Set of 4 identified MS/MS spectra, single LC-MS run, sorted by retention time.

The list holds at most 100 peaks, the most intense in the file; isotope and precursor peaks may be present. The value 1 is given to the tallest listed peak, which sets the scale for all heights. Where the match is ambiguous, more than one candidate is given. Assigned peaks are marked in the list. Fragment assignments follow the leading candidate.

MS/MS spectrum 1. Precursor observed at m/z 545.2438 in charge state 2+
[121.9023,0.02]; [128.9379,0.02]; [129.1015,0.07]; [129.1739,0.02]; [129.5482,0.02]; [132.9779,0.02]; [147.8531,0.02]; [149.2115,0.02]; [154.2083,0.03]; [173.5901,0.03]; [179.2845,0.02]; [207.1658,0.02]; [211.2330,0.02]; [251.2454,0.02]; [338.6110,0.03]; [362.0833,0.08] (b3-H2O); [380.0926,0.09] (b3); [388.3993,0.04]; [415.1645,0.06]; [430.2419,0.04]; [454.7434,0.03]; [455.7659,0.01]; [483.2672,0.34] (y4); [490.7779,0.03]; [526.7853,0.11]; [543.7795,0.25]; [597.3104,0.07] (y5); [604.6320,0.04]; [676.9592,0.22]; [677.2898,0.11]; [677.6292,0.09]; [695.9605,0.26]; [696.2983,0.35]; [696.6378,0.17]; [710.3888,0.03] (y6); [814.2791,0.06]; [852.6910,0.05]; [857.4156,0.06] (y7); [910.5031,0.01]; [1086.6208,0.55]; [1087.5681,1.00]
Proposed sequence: C[+58.0055]AM[+15.9949]LNPPNR
Est. probability: 90%
Taxon: Homo sapiens

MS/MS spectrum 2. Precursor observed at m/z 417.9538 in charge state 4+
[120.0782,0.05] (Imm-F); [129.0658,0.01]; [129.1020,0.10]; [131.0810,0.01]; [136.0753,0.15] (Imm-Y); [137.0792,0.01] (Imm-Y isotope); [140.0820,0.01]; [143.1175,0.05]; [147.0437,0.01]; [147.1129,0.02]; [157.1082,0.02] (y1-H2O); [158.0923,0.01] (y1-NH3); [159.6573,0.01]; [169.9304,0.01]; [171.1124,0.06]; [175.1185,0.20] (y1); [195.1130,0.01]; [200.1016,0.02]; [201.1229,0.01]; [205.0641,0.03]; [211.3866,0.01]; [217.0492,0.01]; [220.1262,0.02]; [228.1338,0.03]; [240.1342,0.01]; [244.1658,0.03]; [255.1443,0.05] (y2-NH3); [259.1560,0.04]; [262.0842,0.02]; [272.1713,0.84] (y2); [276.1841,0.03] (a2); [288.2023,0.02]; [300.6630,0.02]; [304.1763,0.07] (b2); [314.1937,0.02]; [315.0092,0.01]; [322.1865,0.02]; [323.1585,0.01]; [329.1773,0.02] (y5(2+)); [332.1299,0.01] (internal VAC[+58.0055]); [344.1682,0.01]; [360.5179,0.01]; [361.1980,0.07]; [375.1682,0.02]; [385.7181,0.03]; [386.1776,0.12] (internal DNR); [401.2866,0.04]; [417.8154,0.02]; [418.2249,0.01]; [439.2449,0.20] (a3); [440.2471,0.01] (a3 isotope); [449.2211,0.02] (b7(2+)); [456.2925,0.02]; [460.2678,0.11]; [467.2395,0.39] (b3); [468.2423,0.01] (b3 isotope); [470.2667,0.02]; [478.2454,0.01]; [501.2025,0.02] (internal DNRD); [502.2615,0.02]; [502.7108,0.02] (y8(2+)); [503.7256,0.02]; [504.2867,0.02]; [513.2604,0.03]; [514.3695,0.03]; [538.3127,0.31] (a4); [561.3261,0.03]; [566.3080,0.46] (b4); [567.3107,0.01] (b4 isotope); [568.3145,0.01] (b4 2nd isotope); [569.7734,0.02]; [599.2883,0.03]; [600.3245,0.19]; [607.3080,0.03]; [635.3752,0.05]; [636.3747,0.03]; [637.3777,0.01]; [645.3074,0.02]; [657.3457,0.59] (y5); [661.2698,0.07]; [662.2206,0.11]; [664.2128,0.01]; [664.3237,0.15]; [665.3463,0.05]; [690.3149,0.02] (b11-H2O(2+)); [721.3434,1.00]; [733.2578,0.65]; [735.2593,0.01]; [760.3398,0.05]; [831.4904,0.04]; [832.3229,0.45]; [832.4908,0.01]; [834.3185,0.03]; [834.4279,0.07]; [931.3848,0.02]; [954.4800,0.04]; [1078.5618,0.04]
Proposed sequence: RFYVVAC[+58.0055]DNRDPR
Est. probability: 90%
Taxon: Homo sapiens

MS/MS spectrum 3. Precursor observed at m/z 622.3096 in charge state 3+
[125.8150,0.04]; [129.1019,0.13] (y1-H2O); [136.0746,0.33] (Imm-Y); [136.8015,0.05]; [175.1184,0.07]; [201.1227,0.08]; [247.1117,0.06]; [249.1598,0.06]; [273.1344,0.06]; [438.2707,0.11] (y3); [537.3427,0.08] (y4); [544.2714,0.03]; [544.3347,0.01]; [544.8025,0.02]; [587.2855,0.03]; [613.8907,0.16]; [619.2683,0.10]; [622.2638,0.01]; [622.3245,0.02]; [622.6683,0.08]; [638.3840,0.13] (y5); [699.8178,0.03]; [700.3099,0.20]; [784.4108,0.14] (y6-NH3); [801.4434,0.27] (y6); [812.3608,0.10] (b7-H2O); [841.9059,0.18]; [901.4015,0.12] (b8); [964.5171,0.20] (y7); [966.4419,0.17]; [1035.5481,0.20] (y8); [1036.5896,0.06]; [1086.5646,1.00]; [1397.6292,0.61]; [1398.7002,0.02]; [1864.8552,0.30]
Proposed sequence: [Gln->pyro-Glu]-QM[Oxidation]KDISQAYYTVYKK
Est. probability: 90%
PTMs: cyclisation to pyroglutamate on the N-terminus and oxidation on M2
Taxon: Homo sapiens

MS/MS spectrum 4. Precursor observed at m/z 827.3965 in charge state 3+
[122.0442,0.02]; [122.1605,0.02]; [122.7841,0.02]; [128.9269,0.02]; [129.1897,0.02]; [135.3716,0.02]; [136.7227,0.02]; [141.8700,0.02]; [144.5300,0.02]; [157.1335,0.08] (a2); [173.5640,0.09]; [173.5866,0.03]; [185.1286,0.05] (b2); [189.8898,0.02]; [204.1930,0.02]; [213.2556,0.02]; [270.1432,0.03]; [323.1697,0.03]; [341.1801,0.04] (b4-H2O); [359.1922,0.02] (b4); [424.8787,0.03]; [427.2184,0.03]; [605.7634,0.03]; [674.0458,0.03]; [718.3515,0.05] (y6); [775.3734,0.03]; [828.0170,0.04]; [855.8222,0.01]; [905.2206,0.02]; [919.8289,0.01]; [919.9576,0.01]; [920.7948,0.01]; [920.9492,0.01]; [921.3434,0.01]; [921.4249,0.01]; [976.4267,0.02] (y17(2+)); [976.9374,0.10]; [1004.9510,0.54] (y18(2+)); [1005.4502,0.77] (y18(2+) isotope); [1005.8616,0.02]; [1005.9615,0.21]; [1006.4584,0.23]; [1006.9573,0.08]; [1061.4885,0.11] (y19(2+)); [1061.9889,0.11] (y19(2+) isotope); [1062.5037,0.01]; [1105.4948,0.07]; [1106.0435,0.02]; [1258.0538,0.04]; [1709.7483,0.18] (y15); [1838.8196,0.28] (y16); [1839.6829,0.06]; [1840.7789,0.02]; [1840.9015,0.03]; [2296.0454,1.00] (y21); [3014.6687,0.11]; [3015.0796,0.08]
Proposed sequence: AISSIGLEC[+58.0055]QSVTSRGDLATC[+58.0055]PR
Est. probability: 90%
Taxon: Homo sapiens

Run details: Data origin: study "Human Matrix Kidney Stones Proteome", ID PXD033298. The sample material stems from Homo sapiens. Experimental condition: material: kidney matrix stone; clinical group: nephrolithiasis; extract: guanidine HCl/EDTA protein extract, tryptic digest. Digest: trypsin. Instrument used: Orbitrap Fusion.